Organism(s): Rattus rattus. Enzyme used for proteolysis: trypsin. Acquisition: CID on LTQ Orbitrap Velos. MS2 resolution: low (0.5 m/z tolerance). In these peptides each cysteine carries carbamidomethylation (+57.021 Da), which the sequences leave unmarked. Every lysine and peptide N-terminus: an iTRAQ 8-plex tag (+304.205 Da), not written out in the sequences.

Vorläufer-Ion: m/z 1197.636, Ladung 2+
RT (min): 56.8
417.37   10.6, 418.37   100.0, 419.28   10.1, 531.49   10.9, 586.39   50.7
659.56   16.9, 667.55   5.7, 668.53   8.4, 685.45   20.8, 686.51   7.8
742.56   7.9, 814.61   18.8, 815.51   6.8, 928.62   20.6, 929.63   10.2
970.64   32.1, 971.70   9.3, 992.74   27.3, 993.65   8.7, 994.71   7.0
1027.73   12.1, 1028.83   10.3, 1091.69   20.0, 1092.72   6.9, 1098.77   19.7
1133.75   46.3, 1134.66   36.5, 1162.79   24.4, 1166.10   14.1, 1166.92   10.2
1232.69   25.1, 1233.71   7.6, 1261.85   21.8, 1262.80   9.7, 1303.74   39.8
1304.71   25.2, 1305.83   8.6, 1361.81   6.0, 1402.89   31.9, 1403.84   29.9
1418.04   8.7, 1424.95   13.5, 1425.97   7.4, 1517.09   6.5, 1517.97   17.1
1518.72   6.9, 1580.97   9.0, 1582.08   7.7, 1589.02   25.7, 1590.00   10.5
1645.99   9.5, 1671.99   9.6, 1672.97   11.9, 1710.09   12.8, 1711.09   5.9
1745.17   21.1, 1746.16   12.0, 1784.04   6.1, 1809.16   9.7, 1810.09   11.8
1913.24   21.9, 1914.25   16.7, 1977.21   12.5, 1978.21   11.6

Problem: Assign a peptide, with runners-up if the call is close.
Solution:
1. LLQM(+15.99)ADVAVYGVEVPGAEGR: 99%

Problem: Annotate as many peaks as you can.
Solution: 418.37: b1, 419.28: b1 isotope, 531.49: b2, 586.39: y6, 659.56: b3, 667.55: y7-18, 668.53: y7-17, 685.45: y7, 686.51: y7 isotope, 814.61: y8, 815.51: y8 isotope, 970.64: y10, 971.70: y10 isotope, 992.74: b6, 993.65: b6 isotope, 1091.69: b7, 1092.72: b7 isotope, 1133.75: y11, 1134.66: y11 isotope, 1162.79: b8, 1232.69: y12, 1261.85: b9, 1262.80: b9 isotope, 1303.74: y13, 1304.71: y13 isotope, 1402.89: y14, 1403.84: y14 isotope, 1424.95: b10, 1425.97: b10 isotope, 1517.97: y15, 1580.97: b12, 1582.08: b12 isotope, 1589.02: y16, 1590.00: y16 isotope, 1710.09: b13, 1711.09: b13 isotope, 1809.16: b14, 1810.09: b14 isotope, 1977.21: y19, 1978.21: y19 isotope

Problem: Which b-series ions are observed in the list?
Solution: b1, b2, b3, b6, b7, b8, b9, b10, b12, b13 and b14.